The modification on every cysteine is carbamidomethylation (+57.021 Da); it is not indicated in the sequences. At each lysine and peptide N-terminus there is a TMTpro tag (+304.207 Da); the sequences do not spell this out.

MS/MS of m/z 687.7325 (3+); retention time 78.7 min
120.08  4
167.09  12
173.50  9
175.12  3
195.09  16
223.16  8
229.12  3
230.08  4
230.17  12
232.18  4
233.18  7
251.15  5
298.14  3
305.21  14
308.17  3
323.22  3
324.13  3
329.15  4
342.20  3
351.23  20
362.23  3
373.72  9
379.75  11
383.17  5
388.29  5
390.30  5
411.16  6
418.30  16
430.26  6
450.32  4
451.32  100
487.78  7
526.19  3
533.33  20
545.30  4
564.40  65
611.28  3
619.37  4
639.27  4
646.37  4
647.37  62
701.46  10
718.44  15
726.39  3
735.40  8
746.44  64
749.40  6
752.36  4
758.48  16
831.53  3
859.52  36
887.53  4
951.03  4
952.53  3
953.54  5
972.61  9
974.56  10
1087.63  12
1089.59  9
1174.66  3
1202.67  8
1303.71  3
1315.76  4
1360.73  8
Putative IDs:
1) LDNVLLDSEGHIK: high
Molecular formula: C79[13C]14H155N19[15N]4O28; Bond coverage: 12 of 12; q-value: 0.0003; Neutral mass: 2060.176 Da
Labelled peaks: y1 451.32; y2 564.40; y3 701.46; y3++ 351.23; y4 758.48; y4++ 379.75; y5 887.53; y6 974.56; y6++ 487.78; y7 1089.59; y7++ 545.30; y8 1202.67; y9 1315.76; b1 418.30; b2 533.33; b3 647.37; b4 746.44; b5 859.52; b6 972.61; b7 1087.63; b8 1174.66; b9 1303.71; b10 1360.73; b11++ 749.40; a1 390.30; a3 619.37; a4 718.44; a5 831.53; internal GH-CO 167.09; internal GH 195.09; internal HI-CO 223.16; internal LD 229.12; internal DN 230.08; internal HI 251.15; internal GHI 308.17; internal EGH 324.13; internal DNV 329.15; internal LLD 342.20; internal SEGH 411.16; tag ion 305.21

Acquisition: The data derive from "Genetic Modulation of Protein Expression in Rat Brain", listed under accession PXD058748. Source organism: Rattus norvegicus. Peptides were produced with trypsin as the protease. MS2 spectra: HCD, acquired on Orbitrap Fusion.